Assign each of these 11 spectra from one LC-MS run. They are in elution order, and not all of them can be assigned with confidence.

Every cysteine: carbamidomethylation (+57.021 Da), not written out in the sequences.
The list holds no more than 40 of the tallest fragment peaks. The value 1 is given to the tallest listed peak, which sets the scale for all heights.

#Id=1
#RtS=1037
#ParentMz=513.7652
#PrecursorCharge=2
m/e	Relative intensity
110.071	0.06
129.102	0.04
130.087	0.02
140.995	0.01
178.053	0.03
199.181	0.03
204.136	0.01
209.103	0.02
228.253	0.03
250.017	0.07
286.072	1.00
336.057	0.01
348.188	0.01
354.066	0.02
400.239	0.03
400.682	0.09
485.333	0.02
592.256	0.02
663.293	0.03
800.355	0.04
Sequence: LIHAEDGSGK [60%]; IIHAEDGSGK [35%]
Annotation (first sequence): immonium H = 110.071, y1-H2O = 129.102, y1-NH3 = 130.087, a2 = 199.181, y2 = 204.136, y4 = 348.188, y8++ = 400.682, y6 = 592.256, y7 = 663.293, y8 = 800.355

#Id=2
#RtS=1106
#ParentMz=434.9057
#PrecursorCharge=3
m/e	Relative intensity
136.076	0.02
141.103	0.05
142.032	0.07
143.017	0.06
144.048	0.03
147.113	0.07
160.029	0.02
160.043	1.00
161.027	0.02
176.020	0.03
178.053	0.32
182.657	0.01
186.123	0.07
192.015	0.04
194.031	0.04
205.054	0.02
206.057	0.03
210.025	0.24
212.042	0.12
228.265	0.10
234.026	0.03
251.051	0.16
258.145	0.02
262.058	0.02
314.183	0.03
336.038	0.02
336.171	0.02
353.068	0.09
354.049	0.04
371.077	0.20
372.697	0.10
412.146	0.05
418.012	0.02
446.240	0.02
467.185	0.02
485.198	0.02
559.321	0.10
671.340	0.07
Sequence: unidentified

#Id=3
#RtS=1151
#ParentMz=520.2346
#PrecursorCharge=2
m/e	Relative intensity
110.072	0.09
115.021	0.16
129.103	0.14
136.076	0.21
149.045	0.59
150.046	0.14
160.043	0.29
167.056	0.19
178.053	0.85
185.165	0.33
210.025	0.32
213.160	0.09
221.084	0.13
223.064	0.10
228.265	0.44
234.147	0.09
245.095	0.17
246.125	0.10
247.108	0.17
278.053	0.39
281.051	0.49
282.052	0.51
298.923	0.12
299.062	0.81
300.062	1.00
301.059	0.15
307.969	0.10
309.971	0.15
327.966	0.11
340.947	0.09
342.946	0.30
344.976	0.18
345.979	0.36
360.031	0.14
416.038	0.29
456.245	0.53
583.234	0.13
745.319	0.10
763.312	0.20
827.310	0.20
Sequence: VLEDSDM[Oxidation]SK [50%]
Annotation: y1-H2O = 129.103, a2 = 185.165, b2 = 213.160, y2 = 234.147, y5 = 583.234, y7-CH4SO = 763.312, y7 = 827.310

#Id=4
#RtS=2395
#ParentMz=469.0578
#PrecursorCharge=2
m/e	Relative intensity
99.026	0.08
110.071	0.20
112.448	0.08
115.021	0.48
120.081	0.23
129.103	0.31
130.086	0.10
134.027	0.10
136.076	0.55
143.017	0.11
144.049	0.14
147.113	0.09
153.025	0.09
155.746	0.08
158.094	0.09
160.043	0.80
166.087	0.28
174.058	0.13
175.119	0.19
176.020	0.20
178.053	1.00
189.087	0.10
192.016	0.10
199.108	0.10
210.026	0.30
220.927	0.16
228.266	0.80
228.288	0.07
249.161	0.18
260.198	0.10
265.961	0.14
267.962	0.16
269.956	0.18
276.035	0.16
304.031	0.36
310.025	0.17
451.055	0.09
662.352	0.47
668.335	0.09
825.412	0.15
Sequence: no confident match

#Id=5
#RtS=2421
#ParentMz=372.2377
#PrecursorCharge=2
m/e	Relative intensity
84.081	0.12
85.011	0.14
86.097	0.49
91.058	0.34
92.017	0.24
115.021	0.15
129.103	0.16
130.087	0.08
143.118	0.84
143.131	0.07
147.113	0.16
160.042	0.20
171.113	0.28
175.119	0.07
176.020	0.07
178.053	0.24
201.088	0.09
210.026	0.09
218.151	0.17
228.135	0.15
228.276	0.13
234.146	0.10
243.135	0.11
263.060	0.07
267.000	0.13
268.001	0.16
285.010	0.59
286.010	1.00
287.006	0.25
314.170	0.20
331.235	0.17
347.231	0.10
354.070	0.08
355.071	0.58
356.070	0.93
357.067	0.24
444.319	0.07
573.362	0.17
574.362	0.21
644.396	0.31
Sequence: VAEILAK [95%]
Annotation: immonium K-NH3 = 84.081, immonium L/I = 86.097, y1-H2O = 129.103, y1-NH3 = 130.087, a2 = 143.118, y1 = 147.113, b2 = 171.113, y2 = 218.151, AEI internal = 314.170, y3 = 331.235, y4 = 444.319, y5 = 573.362, y6 = 644.396

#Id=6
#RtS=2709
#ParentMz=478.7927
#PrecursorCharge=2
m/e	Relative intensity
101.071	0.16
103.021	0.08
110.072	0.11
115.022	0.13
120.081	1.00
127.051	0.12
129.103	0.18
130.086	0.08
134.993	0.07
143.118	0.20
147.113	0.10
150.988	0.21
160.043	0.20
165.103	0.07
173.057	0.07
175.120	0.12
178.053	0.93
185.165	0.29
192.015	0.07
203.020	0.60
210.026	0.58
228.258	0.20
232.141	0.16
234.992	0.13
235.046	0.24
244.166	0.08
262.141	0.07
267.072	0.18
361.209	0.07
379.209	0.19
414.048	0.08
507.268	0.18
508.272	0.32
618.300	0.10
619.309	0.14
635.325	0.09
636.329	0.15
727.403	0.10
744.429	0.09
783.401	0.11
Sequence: VIQGVVVDK [80%]
Annotation: immonium Q = 101.071, y1-H2O = 129.103, y1-NH3 = 130.086, y1 = 147.113, a2 = 185.165, y2 = 262.141, y3 = 361.209, y7-NH3 = 727.403, y7 = 744.429

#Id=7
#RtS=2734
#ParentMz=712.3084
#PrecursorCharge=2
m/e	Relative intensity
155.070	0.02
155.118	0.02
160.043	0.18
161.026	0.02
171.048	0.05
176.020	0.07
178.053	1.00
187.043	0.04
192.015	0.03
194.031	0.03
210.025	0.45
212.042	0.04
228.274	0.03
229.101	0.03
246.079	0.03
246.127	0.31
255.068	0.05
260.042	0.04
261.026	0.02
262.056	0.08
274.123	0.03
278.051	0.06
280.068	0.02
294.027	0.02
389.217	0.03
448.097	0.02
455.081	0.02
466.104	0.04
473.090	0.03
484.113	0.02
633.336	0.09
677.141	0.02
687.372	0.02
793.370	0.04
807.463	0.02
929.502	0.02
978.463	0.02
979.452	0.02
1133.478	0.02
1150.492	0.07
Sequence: CIGDGQCPFNQK [80%]
Annotation: a2 = 246.127, b2 = 274.123, y3 = 389.217, y5 = 633.336, y6 = 793.370, y8 = 978.463, y10-NH3 = 1133.478, y10 = 1150.492

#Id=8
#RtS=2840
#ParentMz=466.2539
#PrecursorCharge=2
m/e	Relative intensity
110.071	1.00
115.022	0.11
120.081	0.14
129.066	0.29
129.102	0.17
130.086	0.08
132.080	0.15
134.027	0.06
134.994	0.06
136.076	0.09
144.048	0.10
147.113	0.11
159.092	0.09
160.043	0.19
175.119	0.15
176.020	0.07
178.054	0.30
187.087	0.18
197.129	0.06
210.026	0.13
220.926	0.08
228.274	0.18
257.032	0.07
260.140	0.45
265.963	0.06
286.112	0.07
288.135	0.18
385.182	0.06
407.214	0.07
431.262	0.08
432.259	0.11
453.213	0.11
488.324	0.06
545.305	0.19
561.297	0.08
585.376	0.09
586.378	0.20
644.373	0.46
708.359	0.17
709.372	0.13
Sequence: TWVNGNLK [85%]
Annotation: y1-H2O = 129.102, y1-NH3 = 130.086, y1 = 147.113, immonium W = 159.092, a2 = 260.140, b2 = 288.135, VNGN internal = 385.182, y7-NH3++ = 407.214, y4 = 431.262, y5 = 545.305, y6 = 644.373

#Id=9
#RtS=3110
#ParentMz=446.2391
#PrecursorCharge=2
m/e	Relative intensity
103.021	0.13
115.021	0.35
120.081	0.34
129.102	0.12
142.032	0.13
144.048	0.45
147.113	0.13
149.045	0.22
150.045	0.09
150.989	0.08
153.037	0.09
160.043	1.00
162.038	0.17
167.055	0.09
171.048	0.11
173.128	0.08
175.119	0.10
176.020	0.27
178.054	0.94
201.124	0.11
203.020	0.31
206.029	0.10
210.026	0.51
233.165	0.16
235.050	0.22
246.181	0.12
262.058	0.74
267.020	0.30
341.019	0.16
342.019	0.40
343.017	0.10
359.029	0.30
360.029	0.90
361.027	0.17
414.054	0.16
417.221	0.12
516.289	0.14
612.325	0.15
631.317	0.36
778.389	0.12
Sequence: LFDVGGQR [90%]
Annotation: immonium F = 120.081, y1 = 175.119, a2 = 233.165, y4 = 417.221, y5 = 516.289, y6 = 631.317, y7 = 778.389

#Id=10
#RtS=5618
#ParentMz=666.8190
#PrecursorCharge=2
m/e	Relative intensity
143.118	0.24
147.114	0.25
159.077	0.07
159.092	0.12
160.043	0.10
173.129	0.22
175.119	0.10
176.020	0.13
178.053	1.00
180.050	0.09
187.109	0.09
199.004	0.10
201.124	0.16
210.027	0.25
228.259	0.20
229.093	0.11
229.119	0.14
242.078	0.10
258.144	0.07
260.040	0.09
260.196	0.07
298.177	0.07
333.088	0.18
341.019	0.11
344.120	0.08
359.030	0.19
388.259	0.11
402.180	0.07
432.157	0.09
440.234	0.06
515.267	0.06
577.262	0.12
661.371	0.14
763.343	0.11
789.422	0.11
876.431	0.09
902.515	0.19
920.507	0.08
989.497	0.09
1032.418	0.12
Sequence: NNDLLWWEDK [85%]
Annotation: y1 = 147.114, immonium W = 159.092, b2 = 229.093, b3 = 344.120, y4 = 577.262, y5 = 763.343, y6 = 876.431

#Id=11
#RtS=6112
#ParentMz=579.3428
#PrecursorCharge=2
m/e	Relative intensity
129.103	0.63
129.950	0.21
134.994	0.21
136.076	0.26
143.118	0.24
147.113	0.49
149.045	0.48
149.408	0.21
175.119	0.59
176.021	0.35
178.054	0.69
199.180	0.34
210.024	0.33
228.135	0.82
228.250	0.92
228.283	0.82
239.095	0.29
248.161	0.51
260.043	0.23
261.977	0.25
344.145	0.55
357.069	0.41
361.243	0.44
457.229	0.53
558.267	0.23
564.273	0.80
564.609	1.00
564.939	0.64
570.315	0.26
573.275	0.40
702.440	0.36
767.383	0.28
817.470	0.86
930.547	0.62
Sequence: GGILDDLIITK [95%]
Annotation: y1-H2O = 129.103, y1 = 147.113, b3 = 228.135, y2 = 248.161, LDD internal = 344.145, y3 = 361.243, ILDD internal = 457.229, y6 = 702.440, y7 = 817.470, y8 = 930.547

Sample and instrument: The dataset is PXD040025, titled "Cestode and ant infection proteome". The sample was obtained from Temnothorax nylanderi. Haemolymph in ammonium bicarbonate, reduced (DTT), alkylated (iodoacetamide), LysC/trypsin digested, C18 StageTip; nanoLC 50 cm C18, 90 min gradient, Orbitrap Exploris 480 Top20 DDA with HCD. Digested with trypsin. Fragmentation technique: HCD.